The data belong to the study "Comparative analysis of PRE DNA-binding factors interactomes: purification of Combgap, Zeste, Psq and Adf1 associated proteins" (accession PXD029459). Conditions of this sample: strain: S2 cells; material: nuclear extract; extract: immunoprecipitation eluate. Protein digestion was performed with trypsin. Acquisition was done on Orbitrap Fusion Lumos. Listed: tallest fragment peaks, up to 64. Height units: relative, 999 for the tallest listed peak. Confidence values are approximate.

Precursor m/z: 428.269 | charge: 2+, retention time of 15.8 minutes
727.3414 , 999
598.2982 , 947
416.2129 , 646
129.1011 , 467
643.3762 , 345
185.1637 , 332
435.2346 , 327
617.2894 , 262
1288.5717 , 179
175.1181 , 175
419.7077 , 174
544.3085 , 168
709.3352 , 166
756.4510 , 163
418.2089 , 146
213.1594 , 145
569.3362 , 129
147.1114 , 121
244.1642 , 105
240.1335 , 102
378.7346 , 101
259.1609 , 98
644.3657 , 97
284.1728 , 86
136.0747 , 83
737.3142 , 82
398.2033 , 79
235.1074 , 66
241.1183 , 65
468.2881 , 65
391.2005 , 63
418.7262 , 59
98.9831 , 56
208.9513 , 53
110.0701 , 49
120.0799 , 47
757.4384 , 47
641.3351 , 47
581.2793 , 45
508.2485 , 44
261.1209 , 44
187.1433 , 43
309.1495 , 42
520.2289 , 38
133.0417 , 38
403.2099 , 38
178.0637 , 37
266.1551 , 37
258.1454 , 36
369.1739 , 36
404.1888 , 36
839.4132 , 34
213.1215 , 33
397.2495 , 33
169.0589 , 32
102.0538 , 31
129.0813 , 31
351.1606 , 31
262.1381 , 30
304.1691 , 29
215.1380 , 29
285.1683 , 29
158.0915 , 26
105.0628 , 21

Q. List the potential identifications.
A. VLVKPGDK (prob. 99%)

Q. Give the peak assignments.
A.
- y1-H2O, 129.1011
- y1, 147.1114
- a2, 185.1637
- b2, 213.1594
- y2, 262.1381
- y7++, 378.7346
- y4-H2O, 398.2033
- y4, 416.2129
- y5, 544.3085
- y6, 643.3762
- y7, 756.4510

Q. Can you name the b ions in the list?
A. b2.

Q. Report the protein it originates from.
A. GM14617p (Mccc1, Q9V9T5), residues 637 to 644.

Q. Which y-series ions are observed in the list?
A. y1, y2, y4, y5, y6 and y7.